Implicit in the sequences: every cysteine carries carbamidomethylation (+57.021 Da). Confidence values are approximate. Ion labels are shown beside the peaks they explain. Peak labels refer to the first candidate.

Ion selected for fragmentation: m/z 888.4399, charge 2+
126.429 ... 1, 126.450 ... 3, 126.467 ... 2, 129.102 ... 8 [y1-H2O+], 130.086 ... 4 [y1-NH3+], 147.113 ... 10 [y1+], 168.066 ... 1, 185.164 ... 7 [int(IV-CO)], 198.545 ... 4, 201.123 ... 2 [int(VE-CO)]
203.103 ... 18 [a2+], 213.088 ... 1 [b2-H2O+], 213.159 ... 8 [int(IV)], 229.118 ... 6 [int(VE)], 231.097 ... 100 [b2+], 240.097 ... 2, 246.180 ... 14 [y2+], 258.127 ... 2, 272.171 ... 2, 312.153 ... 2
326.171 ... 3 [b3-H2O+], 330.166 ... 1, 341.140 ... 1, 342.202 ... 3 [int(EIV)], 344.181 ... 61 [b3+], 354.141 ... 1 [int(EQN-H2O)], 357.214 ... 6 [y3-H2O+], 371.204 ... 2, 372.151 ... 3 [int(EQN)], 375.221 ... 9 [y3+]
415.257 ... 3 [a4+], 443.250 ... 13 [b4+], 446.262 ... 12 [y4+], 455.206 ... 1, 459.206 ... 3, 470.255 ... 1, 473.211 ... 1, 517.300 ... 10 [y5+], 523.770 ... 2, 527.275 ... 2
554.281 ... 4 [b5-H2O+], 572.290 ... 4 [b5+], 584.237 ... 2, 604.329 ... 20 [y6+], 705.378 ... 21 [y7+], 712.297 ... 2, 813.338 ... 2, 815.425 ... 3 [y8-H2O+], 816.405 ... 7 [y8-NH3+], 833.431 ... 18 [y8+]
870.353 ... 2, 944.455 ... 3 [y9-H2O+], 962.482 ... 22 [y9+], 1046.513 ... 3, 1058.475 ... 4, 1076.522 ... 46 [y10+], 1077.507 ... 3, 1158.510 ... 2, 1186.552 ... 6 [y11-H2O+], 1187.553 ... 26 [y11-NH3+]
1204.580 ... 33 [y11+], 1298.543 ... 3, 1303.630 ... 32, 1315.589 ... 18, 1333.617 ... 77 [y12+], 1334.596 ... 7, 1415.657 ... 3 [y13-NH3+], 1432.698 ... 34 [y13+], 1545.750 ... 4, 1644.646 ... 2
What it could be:
  TEIVEQNEQTSAAEVK [confident]
Theoretical neutral mass: 1774.8585 Da
Explained intensity: 84%
Bonds covered: 14 of 15
Source protein: Structural maintenance of chromosomes protein 4 (SMACR_05932, A0A8S8ZGP3)
Measured neutral mass: 1774.865 Da
Order taken from the database: T1-E2

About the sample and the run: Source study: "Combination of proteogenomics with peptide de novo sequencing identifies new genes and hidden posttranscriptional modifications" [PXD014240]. The specimen is from Sordaria macrospora. Experimental condition: strain: R19027 (wild type); genotype: wild type; genome: PRJNA391581; material: mycelium; time: 7 days; medium: BMM liquid medium; method: trypsin digestion, pH 8. The enzyme used for digestion was trypsin.